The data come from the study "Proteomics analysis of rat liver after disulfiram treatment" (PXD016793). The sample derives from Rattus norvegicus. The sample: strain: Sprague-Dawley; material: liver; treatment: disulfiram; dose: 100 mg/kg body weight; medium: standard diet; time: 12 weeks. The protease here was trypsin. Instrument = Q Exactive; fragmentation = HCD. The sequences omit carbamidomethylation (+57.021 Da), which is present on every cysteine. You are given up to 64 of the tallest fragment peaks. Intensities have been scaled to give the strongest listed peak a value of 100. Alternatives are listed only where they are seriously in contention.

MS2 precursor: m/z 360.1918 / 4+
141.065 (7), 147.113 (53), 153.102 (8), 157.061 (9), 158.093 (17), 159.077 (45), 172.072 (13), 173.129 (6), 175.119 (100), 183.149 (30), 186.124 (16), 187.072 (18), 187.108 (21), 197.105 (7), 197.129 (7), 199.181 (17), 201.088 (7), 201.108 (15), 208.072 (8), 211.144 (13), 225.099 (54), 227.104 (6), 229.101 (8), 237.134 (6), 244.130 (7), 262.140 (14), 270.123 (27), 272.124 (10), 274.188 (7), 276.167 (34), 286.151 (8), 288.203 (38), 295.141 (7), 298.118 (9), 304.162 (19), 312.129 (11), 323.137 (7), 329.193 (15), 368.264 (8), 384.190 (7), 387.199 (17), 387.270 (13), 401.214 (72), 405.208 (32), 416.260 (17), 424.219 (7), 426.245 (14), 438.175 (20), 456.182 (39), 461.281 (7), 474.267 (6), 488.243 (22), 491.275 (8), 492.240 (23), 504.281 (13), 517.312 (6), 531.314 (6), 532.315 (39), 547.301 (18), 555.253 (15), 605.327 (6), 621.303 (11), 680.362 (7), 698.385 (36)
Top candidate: SHSSGVGKPLSPER
Probability correct: 99%
Modified residues: none
Chemical formula: C60H100N20O21
Theoretical neutral mass: 1436.7372 Da
Mass error: +0.6 ppm
Bond coverage: 10 of 13
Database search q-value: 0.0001
Protein's organism: Rattus norvegicus
Precursor neutral mass: 1436.738 Da
Residues the ladder does not order: S1-H2, S4-G5, P9-L10
Annotated peaks:
141.065 7 ?
147.113 53 ?
153.102 8 ?
157.061 9 ?
158.093 17 y1-NH3
159.077 45 ?
172.072 13 ?
173.129 6 ?
175.119 100 y1
183.149 30 internal PL-CO
186.124 16 internal GK
187.072 18 ?
187.108 21 ?
197.105 7 a2
197.129 7 ?
199.181 17 ?
201.088 7 ?
201.108 15 y3^2
208.072 8 ?
211.144 13 internal PL
225.099 54 b2
227.104 6 internal PE
229.101 8 ?
237.134 6 ?
244.130 7 internal SGV
262.140 14 ?
270.123 27 ?
272.124 10 ?
274.188 7 ?
276.167 34 y7^3
286.151 8 y2-H2O
288.203 38 ?
295.141 7 ?
298.118 9 ?
304.162 19 y2
312.129 11 b3
323.137 7 ?
329.193 15 ?
368.264 8 ?
384.190 7 y3-NH3
387.199 17 ?
387.270 13 ?
401.214 72 y3
405.208 32 ?
416.260 17 ?
424.219 7 ?
426.245 14 ?
438.175 20 b5-H2O
456.182 39 b5
461.281 7 ?
474.267 6 ?
488.243 22 y4
491.275 8 ?
492.240 23 ?
504.281 13 ?
517.312 6 ?
531.314 6 ?
532.315 39 ?
547.301 18 ?
555.253 15 b6
605.327 6 ?
621.303 11 ?
680.362 7 ?
698.385 36 y6